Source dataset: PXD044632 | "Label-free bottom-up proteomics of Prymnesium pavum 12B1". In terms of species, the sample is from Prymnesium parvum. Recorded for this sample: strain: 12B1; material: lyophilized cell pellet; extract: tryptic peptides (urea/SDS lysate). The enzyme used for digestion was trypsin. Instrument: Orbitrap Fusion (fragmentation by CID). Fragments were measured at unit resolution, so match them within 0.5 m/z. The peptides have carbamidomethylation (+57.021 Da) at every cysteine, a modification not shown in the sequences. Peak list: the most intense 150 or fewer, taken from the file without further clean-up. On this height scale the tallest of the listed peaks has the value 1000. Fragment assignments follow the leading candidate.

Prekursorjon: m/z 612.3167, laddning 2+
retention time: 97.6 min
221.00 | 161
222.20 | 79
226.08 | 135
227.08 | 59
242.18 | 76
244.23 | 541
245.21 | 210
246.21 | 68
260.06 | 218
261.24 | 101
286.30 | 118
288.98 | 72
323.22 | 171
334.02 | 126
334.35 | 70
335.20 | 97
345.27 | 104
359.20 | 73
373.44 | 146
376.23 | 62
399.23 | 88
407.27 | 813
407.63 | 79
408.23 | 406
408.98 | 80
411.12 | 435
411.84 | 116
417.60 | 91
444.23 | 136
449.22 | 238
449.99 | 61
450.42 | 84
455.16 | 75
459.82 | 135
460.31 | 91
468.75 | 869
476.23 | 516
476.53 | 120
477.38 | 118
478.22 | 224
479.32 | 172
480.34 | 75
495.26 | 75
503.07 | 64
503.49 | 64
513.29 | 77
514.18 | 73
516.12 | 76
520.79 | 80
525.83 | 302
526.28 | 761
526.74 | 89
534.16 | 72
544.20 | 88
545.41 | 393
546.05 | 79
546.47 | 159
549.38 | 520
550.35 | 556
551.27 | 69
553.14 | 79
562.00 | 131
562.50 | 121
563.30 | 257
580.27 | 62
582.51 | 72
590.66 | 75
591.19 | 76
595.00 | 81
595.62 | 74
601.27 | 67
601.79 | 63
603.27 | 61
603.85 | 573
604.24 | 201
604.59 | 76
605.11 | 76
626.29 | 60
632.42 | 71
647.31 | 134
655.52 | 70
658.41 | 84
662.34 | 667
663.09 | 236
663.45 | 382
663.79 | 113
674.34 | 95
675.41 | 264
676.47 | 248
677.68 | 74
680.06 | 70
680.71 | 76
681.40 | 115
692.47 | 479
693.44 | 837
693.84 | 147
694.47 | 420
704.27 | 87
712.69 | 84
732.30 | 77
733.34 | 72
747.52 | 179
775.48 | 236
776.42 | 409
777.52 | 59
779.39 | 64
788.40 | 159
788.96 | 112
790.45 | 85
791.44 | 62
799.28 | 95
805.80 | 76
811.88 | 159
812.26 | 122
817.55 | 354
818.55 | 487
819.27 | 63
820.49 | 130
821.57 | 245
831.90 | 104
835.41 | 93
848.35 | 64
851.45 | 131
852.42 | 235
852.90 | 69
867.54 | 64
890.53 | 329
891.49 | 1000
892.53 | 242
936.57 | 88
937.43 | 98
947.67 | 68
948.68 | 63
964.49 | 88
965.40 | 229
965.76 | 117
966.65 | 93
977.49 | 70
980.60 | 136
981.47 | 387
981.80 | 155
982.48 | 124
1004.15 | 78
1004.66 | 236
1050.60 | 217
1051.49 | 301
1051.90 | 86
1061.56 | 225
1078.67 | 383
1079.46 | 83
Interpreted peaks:
692.47	y6
411.12	y7 2+
545.41	y5
525.83	y9 2+
260.06	y2
1050.60	y9
373.44	y3
444.23	y4
851.45	b7
820.49	y7
964.49	b8
242.18	y2-H2O
288.98	b2
376.23	a3
Sequence: (ac)-MDDKFTALLK
Conf.: 99%
Elemental formula: C55H90N12O17S
Calculated monoisotopic mass: 1222.6268 Da
Backbone bonds with an ion: 8 of 9
Precursor neutral mass: 1222.619 Da
Order not shown by the fragments: L9-K10